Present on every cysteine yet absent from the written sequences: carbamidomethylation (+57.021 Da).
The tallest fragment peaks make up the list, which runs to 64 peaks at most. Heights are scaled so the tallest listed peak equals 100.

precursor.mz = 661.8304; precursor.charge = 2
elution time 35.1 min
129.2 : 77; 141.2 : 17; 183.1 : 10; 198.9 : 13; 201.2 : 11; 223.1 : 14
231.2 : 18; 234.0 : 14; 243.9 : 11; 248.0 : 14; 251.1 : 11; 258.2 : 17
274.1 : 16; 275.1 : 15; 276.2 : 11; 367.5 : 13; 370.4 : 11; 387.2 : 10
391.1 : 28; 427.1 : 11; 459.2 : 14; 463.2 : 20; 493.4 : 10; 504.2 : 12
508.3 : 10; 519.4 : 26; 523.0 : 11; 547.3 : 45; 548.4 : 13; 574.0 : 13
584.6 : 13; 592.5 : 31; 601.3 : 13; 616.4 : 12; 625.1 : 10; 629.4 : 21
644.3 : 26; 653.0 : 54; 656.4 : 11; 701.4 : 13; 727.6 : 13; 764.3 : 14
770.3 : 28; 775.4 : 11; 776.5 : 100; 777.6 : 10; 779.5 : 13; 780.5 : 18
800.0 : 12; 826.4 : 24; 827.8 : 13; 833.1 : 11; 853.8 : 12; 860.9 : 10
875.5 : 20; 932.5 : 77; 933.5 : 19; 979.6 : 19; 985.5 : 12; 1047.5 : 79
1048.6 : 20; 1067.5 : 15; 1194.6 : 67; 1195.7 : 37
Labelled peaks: y(4) at 463.2; y(5) +E at 592.5; y(7) +LA at 776.5; y(8) +V at 875.5; y(9) +G at 932.5; y(10) +D at 1047.5; y(11) +F at 1194.6; b(2) +KF at 276.2; b(3) +D at 391.1; b(5) +GV at 547.3; b(2)-H2O at 258.2; a(5) at 519.4; p-H2O^2 at 653.0; b(5)+i at 548.4; y(7)+i at 777.6; y(9)+i at 933.5; y(10)+i at 1048.6; y(11)+i at 1195.7
Best match: KFDGVLAECAGR (prob. 99%)
Molecular formula: C56H91N17O18S
Explained intensity: 49%
Cleavages seen: 7 of 11
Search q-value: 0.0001
Taxon: Methylorubrum extorquens

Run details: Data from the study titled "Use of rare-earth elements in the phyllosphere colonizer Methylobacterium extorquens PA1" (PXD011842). The biological material was derived from Methylorubrum extorquens PA1. Recorded for this sample: strain: PA1; material: bacterial cells. Enzyme: trypsin. Tandem mass spectra were obtained on Orbitrap Fusion by means of HCD fragmentation. Expect fragment mass errors of up to 0.5 m/z.